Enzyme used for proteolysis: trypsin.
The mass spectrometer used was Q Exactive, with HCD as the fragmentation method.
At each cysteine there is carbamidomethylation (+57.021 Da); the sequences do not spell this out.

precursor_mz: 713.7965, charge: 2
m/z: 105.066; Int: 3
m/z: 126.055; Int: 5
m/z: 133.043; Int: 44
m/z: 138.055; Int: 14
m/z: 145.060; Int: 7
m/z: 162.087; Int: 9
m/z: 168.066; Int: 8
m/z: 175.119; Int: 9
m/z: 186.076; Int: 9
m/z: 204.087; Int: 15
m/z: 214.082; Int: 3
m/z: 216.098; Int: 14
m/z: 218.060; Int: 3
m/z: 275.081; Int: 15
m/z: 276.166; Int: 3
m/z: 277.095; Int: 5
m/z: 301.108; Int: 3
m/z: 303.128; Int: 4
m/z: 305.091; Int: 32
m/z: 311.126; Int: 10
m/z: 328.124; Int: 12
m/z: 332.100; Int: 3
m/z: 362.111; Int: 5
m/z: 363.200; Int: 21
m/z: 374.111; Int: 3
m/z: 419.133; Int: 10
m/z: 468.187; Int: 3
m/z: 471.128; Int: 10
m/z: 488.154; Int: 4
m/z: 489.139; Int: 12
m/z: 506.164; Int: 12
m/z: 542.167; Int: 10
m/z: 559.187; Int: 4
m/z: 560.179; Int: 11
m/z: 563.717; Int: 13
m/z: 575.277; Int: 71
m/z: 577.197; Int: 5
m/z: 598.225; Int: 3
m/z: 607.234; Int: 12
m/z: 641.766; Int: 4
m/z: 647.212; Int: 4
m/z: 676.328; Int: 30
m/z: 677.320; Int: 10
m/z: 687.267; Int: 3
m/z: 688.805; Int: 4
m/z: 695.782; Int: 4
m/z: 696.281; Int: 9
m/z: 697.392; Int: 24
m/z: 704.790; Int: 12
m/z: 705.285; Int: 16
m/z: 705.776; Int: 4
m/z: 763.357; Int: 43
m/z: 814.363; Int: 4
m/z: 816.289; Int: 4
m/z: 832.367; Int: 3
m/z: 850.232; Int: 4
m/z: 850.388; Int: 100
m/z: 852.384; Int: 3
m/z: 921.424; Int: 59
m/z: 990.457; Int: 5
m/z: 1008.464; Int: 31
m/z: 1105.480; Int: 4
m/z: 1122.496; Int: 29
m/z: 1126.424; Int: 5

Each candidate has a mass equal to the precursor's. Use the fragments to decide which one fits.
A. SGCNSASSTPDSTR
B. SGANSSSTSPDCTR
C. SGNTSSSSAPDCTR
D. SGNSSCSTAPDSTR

The answer is A, SGCNSASSTPDSTR.

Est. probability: 99%
Matched peaks: 850.39 y8, 575.28 y5, 921.42 y9, 133.04 imm(C(cam)), 763.36 y7, 305.09 b3, 1008.46 y10, 676.33 y6, 1122.50 y11, 363.20 y3, 705.29 prec-NH3²⁺, 275.08 int. CN, 704.79 prec-H2O²⁺, 489.14 b5-NH3, 506.16 b5, 560.18 b6-NH3, 419.13 b4, 175.12 y1, 145.06 b2, 577.20 b6, 362.11 int. CNS, 277.10 a3, 990.46 y10-H2O, 647.21 b7-NH3, 1105.48 y11-NH3, 488.15 b5-H2O, 641.77 y12²⁺, 559.19 b6-H2O, 218.06 int. GC, 832.37 y8-H2O, 276.17 y2, 332.10 int. GCN